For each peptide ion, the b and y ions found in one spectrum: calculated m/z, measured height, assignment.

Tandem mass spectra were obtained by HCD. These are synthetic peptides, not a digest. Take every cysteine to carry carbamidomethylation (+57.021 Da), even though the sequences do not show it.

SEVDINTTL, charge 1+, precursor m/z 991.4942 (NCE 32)
    217.082   100% "b2+"
    233.150   13% "y2+"
    316.150   27% "b3+"
    431.177   96% "b4+"
    544.261   24% "b5+"
    759.352   5% "b7+"

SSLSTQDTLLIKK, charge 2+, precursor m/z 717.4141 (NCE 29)
    147.113   25% "y1+"
    175.071   24% "b2+"
    275.208   60% "y2+"
    288.155   23% "b3+"
    375.187   22% "b4+"
    388.292   28% "y3+"
    479.800   2% "y8++"
    501.376   19% "y4+"
    530.324   22% "y9++"
    573.840   65% "y10++"
    614.460   3% "y5+"
    630.382   61% "y11++"
    673.898   18% "y12++"
    715.508   33% "y6+"
    719.321   10% "b7+"
    830.535   43% "y7+"
    933.452   4% "b9+"
    958.593   45% "y8+"
    1046.536   8% "b10+"
    1059.641   71% "y9+"
    1146.673   100% "y10+"
    1159.620   2% "b11+"
    1259.757   12% "y11+"

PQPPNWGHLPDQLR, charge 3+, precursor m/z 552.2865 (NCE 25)
    226.119   21% "b2+"
    416.262   2% "y3+"
    457.717   5% "b8++"
    514.259   4% "b9++"
    618.318   1% "y10++"
    628.341   10% "y5+"
    666.844   5% "y11++"
    715.370   100% "y12++"
    741.425   2% "y6+"

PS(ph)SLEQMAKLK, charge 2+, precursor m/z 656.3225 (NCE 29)
    147.113   87% "y1+"
    260.197   70% "y2+"
    265.058   24% "b2+"
    388.292   57% "y3+"
    424.239   16% "y7++"
    459.329   46% "y4+"
    465.174   13% "b4+"
    480.781   21% "y8++"
    524.297   23% "y9++"
    583.270   27% "b10++"
    590.369   44% "y5+"
    718.428   100% "y6+"
    847.471   100% "y7+"
    853.316   12% "b7+"
    960.555   29% "y8+"
    1047.587   60% "y9+"

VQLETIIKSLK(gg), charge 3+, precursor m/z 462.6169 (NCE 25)
    228.134   100% "b2+"
    261.156   31% "y1+"
    341.218   8% "b3+"
    351.729   5% "y5++"
    374.240   6% "y2+"
    408.271   3% "y6++"
    458.795   8% "y7++"
    461.272   9% "y3+"
    463.289   13% "b8++"
    470.261   4% "b4+"
    506.806   4% "b9++"
    579.858   40% "y9++"
    589.367   25% "y4+"
    643.888   6% "y10++"
    684.393   4% "b6+"
    702.451   49% "y5+"
    815.535   18% "y6+"
    916.583   44% "y7+"
    1012.604   3% "b9+"
    1045.625   16% "y8+"

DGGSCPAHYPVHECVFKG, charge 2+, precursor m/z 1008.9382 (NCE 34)
    173.056   8% "b2+"
    204.134   59% "y2+"
    230.077   25% "b3+"
    317.109   31% "b4+"
    351.203   42% "y3+"
    450.271   6% "y4+"
    473.180   6% "b9++"
    477.140   17% "b5+"
    610.302   30% "y5+"
    639.770   61% "b12++"
    704.291   58% "b13++"
    739.344   34% "y6+"
    782.289   100% "b8+"
    784.306   93% "b14++"
    833.840   20% "b15++"
    876.403   33% "y7+"
    945.352   82% "b9+"
    951.425   12% "y17++"
    1042.405   7% "b10+"
    1072.524   71% "y9+"
    1141.473   50% "b11+"
    1235.588   25% "y10+"
    1278.532   9% "b12+"
    1372.647   8% "y11+"
    1540.737   6% "y13+"

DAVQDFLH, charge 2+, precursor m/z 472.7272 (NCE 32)
    156.077   100% "y1+"
    187.071   71% "b2+"
    269.161   30% "y2+"
    286.140   10% "b3+"
    330.161   3% "y5++"
    379.695   5% "y6++"
    416.229   18% "y3+"
    531.256   40% "y4+"
    659.315   39% "y5+"
    758.383   19% "y6+"

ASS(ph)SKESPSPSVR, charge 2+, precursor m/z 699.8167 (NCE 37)
    175.119   12% "y1+"
    274.187   2% "y2+"
    361.219   2% "y3+"
    458.272   14% "y4+"
    493.767   10% "y9++"
    537.283   5% "y10++"
    545.304   8% "y5+"
    642.357   96% "y6+"
    729.389   100% "y7+"
    858.432   83% "y8+"
    986.527   10% "y9+"
    1073.559   7% "y10+"